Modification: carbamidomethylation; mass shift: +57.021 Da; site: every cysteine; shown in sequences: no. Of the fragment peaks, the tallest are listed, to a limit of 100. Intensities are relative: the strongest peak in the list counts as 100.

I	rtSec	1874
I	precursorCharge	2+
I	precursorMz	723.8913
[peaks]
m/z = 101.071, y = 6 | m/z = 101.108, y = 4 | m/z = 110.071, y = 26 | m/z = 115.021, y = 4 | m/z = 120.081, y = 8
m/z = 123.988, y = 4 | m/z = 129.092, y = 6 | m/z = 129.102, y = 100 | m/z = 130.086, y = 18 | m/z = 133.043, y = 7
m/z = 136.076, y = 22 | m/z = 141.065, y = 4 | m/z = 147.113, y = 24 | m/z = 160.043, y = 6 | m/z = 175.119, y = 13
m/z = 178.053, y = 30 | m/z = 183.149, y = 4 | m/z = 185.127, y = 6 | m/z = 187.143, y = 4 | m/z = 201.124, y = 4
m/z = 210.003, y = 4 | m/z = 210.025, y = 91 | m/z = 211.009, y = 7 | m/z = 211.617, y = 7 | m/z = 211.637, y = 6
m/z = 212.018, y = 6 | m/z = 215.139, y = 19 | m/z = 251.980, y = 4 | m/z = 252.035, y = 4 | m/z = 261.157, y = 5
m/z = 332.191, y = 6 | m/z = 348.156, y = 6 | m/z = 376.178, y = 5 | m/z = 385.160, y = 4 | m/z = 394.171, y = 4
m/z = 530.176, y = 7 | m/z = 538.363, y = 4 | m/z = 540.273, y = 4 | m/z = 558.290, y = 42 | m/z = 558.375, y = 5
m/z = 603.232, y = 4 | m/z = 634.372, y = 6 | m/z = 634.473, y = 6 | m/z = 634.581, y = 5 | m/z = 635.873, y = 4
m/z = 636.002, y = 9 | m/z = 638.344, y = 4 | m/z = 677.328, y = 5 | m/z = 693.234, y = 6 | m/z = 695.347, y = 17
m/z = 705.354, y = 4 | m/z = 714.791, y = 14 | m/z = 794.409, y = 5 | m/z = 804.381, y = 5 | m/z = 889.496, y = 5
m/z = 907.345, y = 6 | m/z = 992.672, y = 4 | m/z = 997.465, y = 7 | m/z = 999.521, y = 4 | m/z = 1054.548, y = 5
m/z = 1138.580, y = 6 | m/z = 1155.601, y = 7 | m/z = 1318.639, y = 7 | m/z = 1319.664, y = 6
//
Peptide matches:
#1 KYTFLVHPEANK, 0.99
Modified residues: none; Molecular formula: C68H103N17O18; Theoretical neutral mass: 1445.7667 Da; Error: +0.9 ppm; Matched intensity: 45%; Cleavages seen: 9 of 11; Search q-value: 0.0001; Measured neutral mass: 1445.768 Da; Order taken from the database: K1-Y2, P8-E9
Fragment annotation:
* 129.102 = y1-H2O
* 558.290 = y5
* 110.071 = Imm-H
* 147.113 = y1
* 136.076 = Imm-Y
* 130.086 = y1-NH3
* 695.347 = y6
* 120.081 = Imm-F
* 1155.601 = y10
* 332.191 = y3
* 1138.580 = y10-NH3
* 677.328 = y6-H2O
* 889.496 = b7
* 1054.548 = y9
* 261.157 = y2
* 794.409 = y7
* 101.108 = a1
* 540.273 = b4

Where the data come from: Recorded for this sample: organism: human gut metagenome; material: feces; clinical group: healthy; extract: protein fraction from sequential DNA/RNA/protein extraction, in-gel tryptic digest. Protease used: trypsin. Analysis was carried out on Q Exactive HF.